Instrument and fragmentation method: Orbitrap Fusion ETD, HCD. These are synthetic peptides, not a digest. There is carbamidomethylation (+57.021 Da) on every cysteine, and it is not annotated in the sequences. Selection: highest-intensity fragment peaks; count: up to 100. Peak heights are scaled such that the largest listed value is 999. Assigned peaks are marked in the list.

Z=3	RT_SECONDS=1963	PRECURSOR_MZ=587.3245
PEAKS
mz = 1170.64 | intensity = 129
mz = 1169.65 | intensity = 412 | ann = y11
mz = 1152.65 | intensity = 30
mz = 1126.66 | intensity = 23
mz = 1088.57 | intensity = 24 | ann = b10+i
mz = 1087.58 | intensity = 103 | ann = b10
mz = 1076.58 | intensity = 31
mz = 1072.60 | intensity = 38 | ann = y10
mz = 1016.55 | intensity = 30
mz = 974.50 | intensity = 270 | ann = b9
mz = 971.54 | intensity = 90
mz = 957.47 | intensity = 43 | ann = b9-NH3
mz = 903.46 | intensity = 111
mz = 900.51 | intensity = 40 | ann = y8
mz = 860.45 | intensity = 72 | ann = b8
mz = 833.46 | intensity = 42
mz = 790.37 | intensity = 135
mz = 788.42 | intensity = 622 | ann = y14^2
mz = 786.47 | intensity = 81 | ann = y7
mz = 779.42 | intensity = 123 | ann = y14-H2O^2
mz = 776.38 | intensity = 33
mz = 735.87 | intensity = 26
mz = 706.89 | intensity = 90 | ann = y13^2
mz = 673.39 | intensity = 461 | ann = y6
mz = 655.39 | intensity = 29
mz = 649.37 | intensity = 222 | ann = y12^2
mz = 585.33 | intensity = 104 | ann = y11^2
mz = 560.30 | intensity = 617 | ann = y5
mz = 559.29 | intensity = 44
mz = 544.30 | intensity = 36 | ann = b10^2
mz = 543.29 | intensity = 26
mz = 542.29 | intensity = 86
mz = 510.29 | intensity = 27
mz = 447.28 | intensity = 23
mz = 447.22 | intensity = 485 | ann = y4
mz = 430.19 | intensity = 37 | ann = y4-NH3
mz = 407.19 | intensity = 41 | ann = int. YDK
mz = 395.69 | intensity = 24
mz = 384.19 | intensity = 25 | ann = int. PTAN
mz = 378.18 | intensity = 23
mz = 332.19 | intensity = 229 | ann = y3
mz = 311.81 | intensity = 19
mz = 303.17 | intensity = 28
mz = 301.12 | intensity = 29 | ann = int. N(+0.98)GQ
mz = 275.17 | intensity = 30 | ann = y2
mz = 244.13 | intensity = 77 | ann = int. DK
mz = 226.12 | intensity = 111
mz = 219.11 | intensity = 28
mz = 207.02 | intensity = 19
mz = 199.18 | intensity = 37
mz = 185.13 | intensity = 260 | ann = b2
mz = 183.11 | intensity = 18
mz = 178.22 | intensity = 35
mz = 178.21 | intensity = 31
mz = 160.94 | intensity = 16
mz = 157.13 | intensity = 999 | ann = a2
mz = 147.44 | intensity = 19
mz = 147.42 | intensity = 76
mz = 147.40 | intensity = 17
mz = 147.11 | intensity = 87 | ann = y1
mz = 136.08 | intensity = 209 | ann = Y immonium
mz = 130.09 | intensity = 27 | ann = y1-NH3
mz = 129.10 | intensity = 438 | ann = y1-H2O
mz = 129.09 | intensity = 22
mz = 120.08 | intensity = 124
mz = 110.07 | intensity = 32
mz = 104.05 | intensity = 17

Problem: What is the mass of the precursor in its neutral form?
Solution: The m/z less the proton mass (1.00728), all multiplied by 3, is 1758.952 Da.

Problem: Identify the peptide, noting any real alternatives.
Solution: AIYDKPTANIILN(+0.98)GQK
Certainty: confident

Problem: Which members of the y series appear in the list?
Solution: y1, y2, y3, y4, y5, y6, y7, y8, y10, y11, y12, y13 and y14.

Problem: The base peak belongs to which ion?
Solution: The identity of the m/z 157.13 peak is a2: the first 2 residues (AI), charge 1+, minus CO.